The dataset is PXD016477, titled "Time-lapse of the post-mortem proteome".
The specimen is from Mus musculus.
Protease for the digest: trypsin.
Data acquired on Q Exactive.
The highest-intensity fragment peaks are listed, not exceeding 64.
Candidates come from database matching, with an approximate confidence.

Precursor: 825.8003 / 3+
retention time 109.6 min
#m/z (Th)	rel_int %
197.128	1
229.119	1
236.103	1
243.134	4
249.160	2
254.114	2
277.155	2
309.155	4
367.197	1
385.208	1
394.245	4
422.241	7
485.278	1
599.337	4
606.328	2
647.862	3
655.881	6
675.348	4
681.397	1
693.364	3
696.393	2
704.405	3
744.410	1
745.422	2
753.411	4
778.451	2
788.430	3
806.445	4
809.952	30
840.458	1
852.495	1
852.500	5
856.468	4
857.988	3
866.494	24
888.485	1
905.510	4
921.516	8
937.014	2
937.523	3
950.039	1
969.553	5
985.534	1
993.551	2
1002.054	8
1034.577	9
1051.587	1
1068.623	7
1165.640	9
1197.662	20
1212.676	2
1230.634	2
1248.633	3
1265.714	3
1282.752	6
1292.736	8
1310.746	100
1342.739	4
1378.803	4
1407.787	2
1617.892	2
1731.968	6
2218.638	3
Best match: LYISKNHLVEIPPNLPSSLVEL (probable, 90%)
Calculated mass: 2474.3785 Da; Error: +0.2 ppm; Intensity explained: 76%; Protein's organism: Mus musculus; Neutral mass: 2474.379 Da
What each peak is: VE internal at 229.119, y2-H2O at 243.134, a2 at 249.160, b2 at 277.155, PPN internal at 309.155, LPSS internal at 385.208, IPPN internal at 422.241, b8(2+) at 485.278, b10(2+) at 599.337, PPNLPS internal at 606.328, b11(2+) at 655.881, b12(2+) at 704.405, y7 at 744.410, b14(2+) at 809.952, b7 at 856.468, b15-NH3(2+) at 857.988, b15(2+) at 866.494, b8 at 969.553, b18-NH3(2+) at 993.551, b18(2+) at 1002.054, y19-H2O(2+) at 1034.577, b9-NH3 at 1051.587, b9 at 1068.623, y11 at 1165.640, b10 at 1197.662, a11 at 1282.752, b11-H2O at 1292.736, b11 at 1310.746, b12 at 1407.787, b15 at 1731.968